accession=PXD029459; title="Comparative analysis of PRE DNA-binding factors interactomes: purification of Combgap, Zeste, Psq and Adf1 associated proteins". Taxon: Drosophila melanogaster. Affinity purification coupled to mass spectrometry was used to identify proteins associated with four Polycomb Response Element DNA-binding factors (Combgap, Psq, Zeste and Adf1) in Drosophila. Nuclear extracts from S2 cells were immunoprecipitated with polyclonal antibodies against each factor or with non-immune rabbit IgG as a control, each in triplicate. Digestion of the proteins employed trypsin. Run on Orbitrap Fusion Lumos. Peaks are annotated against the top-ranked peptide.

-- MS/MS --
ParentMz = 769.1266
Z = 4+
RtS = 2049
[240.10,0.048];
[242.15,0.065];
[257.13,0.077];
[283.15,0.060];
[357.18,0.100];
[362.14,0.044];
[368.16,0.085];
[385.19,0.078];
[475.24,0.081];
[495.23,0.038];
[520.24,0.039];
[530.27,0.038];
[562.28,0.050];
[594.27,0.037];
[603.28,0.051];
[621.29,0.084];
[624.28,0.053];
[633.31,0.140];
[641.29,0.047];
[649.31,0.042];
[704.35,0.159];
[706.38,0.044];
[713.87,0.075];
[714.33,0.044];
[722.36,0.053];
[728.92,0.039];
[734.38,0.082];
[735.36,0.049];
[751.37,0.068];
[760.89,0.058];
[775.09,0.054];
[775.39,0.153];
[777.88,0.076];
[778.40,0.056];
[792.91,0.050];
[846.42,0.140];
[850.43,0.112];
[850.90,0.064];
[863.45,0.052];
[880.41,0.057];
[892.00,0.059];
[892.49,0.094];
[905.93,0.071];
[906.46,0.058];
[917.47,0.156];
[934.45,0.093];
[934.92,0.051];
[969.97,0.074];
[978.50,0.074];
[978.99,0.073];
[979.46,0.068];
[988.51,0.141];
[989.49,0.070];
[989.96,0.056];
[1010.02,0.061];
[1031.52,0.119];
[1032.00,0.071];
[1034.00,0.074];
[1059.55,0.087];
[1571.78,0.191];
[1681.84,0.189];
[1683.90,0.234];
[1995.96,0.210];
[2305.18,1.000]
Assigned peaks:
y3 475.24
y4 562.28
y5 633.31
y6 704.35
y7 775.39
y8 846.42
y9 917.47
y10 988.51
y11 1059.55
y11 2+ 530.27
y14 2+ 722.36
y15 1571.78
y16 2+ 850.43
y18 2+ 978.50
y24 3+ 906.46
b2 242.15
b3 357.18
b4 520.24
b5 621.29
b6 734.38
y15-NH3 2+ 777.88
y16-H2O 1681.84
y17-NH3 2+ 905.93
y18-NH3 2+ 969.97
y19-NH3 2+ 1034.00
b5-H2O 603.28
a6 706.38
internal-QQ 257.13
internal-QQQ 385.19
Plausible peptides:
  LQDYTIQQQQQQQQQQAAAAAAASYHR, probability 0.99
Modified residues: none
Molecular formula: C129H201N43O45
Monoisotopic mass: 3072.4762 Da
Precursor mass error: +0.4 ppm
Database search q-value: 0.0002
Organism: Drosophila melanogaster
Precursor neutral mass: 3072.477 Da